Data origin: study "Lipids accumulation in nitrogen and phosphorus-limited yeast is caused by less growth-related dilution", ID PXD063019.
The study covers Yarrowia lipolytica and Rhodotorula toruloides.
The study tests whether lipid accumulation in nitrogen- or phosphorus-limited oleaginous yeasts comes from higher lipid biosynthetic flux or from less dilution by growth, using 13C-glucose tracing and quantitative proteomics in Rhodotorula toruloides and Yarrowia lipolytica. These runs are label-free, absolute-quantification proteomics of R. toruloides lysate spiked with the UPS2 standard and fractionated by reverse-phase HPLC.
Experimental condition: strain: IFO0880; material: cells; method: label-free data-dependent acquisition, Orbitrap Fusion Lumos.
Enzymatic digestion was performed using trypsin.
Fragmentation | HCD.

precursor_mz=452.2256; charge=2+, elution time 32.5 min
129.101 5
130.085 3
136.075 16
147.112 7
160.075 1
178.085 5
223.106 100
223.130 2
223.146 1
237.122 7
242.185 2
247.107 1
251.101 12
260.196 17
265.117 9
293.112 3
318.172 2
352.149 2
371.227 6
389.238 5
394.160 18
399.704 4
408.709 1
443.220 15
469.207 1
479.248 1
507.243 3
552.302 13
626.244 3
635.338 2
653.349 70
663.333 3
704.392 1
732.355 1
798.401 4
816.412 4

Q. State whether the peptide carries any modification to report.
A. None.

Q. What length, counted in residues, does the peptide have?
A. The peptide is 7 residues long.

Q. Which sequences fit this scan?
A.
- SYTYEIK, 0.99

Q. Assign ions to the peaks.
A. y1-H2O = 129.10, y1-NH3 = 130.09, immonium Y = 136.08, y1 = 147.11, a2 = 223.11, int YT-CO = 237.12, y2-H2O = 242.19, int YT-H2O = 247.11, b2 = 251.10, y2 = 260.20, int YT = 265.12, int YE = 293.11, y5-H2O++ = 318.17, b3 = 352.15, y3-H2O = 371.23, y3 = 389.24, int TYE = 394.16, y6-H2O++ = 399.70, y6++ = 408.71, precursor-H2O++ = 443.22, int TYEI = 507.24, y4 = 552.30, b5-H2O = 626.24, y5-H2O = 635.34, y5 = 653.35, y6-H2O = 798.40, y6 = 816.41

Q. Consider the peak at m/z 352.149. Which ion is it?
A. The identity of the m/z 352.149 peak is b3: the first 3 residues (SYT), charge 1+.

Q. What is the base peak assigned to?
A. The peak at m/z 223.106 comes from a2, that is, the first 2 residues (SY), charge 1+, minus CO.

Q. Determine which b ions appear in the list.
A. b2 and b3.

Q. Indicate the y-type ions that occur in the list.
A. y1, y2, y3, y4, y5 and y6.